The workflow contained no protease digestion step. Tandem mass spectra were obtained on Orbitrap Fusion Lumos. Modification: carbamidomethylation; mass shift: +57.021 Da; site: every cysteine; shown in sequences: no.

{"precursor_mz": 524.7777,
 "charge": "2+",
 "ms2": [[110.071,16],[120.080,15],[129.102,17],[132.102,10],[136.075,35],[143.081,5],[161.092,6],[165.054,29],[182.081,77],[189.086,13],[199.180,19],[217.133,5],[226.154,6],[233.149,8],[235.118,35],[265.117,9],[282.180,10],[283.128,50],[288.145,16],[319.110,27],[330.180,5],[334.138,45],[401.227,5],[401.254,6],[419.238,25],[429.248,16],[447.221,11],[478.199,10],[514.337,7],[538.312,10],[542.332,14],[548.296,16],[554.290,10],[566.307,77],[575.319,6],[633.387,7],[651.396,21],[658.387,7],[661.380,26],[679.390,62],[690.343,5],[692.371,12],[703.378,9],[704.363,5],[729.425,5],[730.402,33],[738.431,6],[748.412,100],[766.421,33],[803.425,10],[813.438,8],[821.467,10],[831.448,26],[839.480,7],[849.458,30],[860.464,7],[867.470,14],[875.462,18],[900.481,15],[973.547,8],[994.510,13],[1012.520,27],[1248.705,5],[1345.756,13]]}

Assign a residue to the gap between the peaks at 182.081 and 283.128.
The gap equals 101.047 and corresponds to threonine (T), which has a residue mass of 101.048.

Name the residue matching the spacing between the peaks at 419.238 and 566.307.
The gap is 147.069, which matches phenylalanine (F), residue mass 147.068.

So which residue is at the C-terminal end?
Y, that is, tyrosine.

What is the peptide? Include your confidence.
HPALFLSTY
P(correct): 0.99

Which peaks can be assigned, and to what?
m/z 182.08: y1 +Y
m/z 283.13: y2 +T
m/z 235.12: b2 +HP
m/z 419.24: b4 +AL
m/z 566.31: b5 +F
m/z 679.39: b6 +L
m/z 766.42: b7 +S
m/z 867.47: b8 +T
m/z 265.12: y2-H2O
m/z 288.15: b3-H2O
m/z 401.23: b4-H2O
m/z 548.30: b5-H2O
m/z 661.38: b6-H2O
m/z 748.41: b7-H2O
m/z 849.46: b8-H2O
m/z 538.31: a5
m/z 651.40: a6
m/z 738.43: a7
m/z 839.48: a8
m/z 161.09: internal ST-CO
m/z 189.09: internal ST
m/z 282.18: internal PAL
m/z 429.25: internal PALF
m/z 542.33: internal PALFL
m/z 110.07: H immonium
m/z 120.08: F immonium
m/z 136.08: Y immonium

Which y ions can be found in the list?
y1 and y2.